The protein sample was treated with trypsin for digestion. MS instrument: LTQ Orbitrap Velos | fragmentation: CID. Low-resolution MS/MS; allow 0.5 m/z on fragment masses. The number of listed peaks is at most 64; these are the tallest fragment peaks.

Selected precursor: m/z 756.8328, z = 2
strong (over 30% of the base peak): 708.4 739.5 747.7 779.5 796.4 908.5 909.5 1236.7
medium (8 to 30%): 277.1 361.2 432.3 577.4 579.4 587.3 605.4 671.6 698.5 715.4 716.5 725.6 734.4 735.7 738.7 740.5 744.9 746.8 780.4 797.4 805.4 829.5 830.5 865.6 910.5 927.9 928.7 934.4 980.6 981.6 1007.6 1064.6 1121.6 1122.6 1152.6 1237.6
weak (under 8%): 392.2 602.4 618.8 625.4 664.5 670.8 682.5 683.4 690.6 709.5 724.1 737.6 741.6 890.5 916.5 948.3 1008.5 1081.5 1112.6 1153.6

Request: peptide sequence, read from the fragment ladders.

The precursor appears at m/z 756.8328 with charge 2+; its neutral mass is 1511.651 Da.

Here is the y series, read from the C-terminus and starting from water plus a proton (19.018):
y? 361.2: +342.2 = a mass that would fit R + W
y? 432.3: +71.1 = A
y? 579.4: +147.1 = F
y? 708.4: +129.0 = E
y? 779.5: +71.1 = A
y? 908.5: +129.0 = E
y? 1007.6: +99.1 = V
y? 1064.6: +57.0 = G
y? 1121.6: +57.0 = G
y? 1236.7: +115.1 = D
How far from the last y ion to MH+? 276.0 = a mass that would fit E + F, or E + M(+15.99), or L/I + Y

Reading the b ions from the N-terminus, with a proton (1.007) as the start:
b2 277.1: +276.1 = a mass that would fit E + F, or E + M(+15.99), or L/I + Y
b3 392.2: +115.1 = D
b? 605.4: +213.2 = a mass that would fit G + R, or N + V
b? 734.4: +129.0 = E
b? 805.4: +71.0 = A
b? 934.4: +129.0 = E
b? 1081.5: +147.1 = F
b? 1152.6: +71.1 = A
Step from the final b ion to the whole peptide (MH+ - H2O): 342.0 = a mass that would fit R + W

That gives [276.1 Da]DGGVEAEFA[342.2 Da]; these steps do not settle the rest.

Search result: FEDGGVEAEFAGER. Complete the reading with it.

276.1 = FE (calculated 276.111)
342.2 = GER (calculated 342.165)
Peptide mass: 1511.653 Da (calculated).

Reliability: 99%
Peak labels:
361.2 y3
432.3 y4
579.4 y5
708.4 y6
779.5 y7
908.5 y8
1007.6 y9
1064.6 y10
1121.6 y11
1236.7 y12
277.1 b2
392.2 b3
605.4 b6
734.4 b7
805.4 b8
934.4 b9
1081.5 b10
1152.6 b11
890.5 y8-H2O
587.3 b6-H2O
916.5 b9-H2O
577.4 a6
747.7 precursor-H2O++
709.5 y6 isotope
780.4 y7 isotope
909.5 y8 isotope
1008.5 y9 isotope
1122.6 y11 isotope
1153.6 b11 isotope
1237.6 y12 isotope